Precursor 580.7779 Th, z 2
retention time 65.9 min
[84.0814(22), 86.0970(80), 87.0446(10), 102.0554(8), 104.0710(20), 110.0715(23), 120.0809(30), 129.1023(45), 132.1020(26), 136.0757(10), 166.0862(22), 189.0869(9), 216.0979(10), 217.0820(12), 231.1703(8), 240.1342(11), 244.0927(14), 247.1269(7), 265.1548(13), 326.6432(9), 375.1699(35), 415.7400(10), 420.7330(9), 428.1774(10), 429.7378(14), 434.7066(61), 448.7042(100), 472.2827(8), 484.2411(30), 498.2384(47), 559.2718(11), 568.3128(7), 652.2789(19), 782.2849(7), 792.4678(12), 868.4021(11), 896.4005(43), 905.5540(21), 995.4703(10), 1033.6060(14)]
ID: HDRNEPFVF - 0.99
Chemical formula: C53H73N15O15
Calculated monoisotopic mass: 1159.5411 Da
Mass error: +0.2 ppm
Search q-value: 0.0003
From protein: Peptidyl-prolyl cis-trans isomerase FKBP5 (FKBP5, Q13451)
Residues: 71-79
Protein's organism: Homo sapiens
Precursor neutral mass: 1159.541 Da
What each peak is: 102.0554 is Imm-E | 110.0715 is Imm-H | 120.0809 is Imm-F | 166.0862 is y1 | 216.0979 is internal NE-CO | 244.0927 is internal NE | 265.1548 is y2 | 326.6432 is b5^2 | 375.1699 is b6^2 | 448.7042 is b7^2 | 498.2384 is b8^2 | 652.2789 is b5 | 868.4021 is a7 | 896.4005 is b7 | 995.4703 is b8

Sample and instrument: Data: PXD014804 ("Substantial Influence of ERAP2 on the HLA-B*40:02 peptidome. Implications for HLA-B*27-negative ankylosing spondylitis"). Taxonomy: Homo sapiens. Experimental condition: strain: HMy2.C1R transfected with HLA-B*40:02; material: B lymphoblastoid cells; extract: HLA class I-bound peptides (W6/32 immunoaffinity, acid elution). Proteolytic digestion was not part of the sample preparation. Which instrument and fragmentation? Q Exactive and HCD.